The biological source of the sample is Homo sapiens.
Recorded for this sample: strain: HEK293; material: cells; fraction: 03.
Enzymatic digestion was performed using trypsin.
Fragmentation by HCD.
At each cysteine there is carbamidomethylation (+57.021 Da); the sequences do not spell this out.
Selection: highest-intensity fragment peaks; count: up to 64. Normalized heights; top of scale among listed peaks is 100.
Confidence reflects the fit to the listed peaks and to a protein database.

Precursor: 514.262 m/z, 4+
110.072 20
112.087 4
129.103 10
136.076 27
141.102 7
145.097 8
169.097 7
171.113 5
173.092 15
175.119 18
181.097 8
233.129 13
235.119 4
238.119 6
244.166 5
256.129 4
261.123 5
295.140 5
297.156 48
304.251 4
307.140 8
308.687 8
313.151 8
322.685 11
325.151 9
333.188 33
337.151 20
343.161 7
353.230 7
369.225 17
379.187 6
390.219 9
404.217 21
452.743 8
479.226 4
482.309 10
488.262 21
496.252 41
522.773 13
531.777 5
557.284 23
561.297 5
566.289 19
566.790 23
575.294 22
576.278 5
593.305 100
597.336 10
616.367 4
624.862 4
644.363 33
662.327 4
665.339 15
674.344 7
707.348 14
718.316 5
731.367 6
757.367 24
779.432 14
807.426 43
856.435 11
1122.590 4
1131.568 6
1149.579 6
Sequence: PVRPGHYPASSPTNPYGTR 99%
Chemical formula: C91H136N28O27
Explained intensity: 74%
Protein: Kinesin heavy chain isoform 5A (KIF5A, Q12840)
Residues: 921-939
Organism: Homo sapiens
Measured neutral mass: 2053.019 Da
Residues the ladder does not order: P1-R3, P4-H6, P12-T13, G17-T18
Fragment ions:
110.072 20 H immonium
112.087 4 R-NH3 immonium
129.103 10 ?
136.076 27 Y immonium
141.102 7 int(PA-CO)
145.097 8 ?
169.097 7 int(PA)
171.113 5 ?
173.092 15 ?
175.119 18 y1
181.097 8 ?
233.129 13 int(YP-CO)
235.119 4 ?
238.119 6 int(PAS-H2O)
244.166 5 ?
256.129 4 int(PAS)
261.123 5 int(YP)
295.140 5 int(PTN-H2O)
297.156 48 y5++
304.251 4 ?
307.140 8 ?
308.687 8 ?
313.151 8 int(PTN)
322.685 11 b6++
325.151 9 ?
333.188 33 y3
337.151 20 ?
343.161 7 int(PASS)
353.230 7 b3
369.225 17 ?
379.187 6 ?
390.219 9 ?
404.217 21 b7++
452.743 8 b8++
479.226 4 y4-NH3
482.309 10 ?
488.262 21 b9++
496.252 41 y4
522.773 13 b10-H2O++
531.777 5 b10++
557.284 23 ?
561.297 5 ?
566.289 19 b11-H2O++
566.790 23 b11-H2O++ 13C
575.294 22 b11++
576.278 5 y5-NH3
593.305 100 y5
597.336 10 ?
616.367 4 a6
624.862 4 ?
644.363 33 b6
662.327 4 ?
665.339 15 b13-H2O++
674.344 7 b13++
707.348 14 y6
718.316 5 ?
731.367 6 b14++
757.367 24 ?
779.432 14 a7
807.426 43 b7
856.435 11 ?
1122.590 4 ?
1131.568 6 b11-H2O
1149.579 6 b11